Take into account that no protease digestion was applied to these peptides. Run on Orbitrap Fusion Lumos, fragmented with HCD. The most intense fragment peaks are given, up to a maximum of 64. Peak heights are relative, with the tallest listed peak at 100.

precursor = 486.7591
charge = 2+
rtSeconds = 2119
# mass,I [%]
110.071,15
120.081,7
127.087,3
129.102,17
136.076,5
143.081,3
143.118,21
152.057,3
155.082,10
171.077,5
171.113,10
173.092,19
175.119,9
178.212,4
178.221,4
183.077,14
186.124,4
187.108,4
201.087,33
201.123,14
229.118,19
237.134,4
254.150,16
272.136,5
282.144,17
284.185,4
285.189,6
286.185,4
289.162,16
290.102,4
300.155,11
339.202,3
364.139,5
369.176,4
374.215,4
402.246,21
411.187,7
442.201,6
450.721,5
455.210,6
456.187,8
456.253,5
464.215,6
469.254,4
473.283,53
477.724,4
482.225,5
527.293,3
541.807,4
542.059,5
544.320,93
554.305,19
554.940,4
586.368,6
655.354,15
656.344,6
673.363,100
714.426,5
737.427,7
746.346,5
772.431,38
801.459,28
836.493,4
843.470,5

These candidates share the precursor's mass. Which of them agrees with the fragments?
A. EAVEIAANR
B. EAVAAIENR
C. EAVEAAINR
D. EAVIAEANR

Which one? C, EAVEAAINR.

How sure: 99%
Assignments: y6+ 673.363, y5+ 544.320, y4+ 473.283, y7+ 772.431, b2+ 201.087, int. AV-CO 143.118, y3+ 402.246, a2+ 173.092, int. VE 229.118, b3-H2O+ 282.144, y2+ 289.162, y6-H2O+ 655.354, b2-H2O+ 183.077, int. VE-CO 201.123, b3+ 300.155, int. AV 171.113, y1+ 175.119, b4-H2O+ 411.187, y8+ 843.470, y2-NH3+ 272.136, b5-H2O+ 482.225, y4-NH3+ 456.253, y5-NH3+ 527.293, int. AA 143.081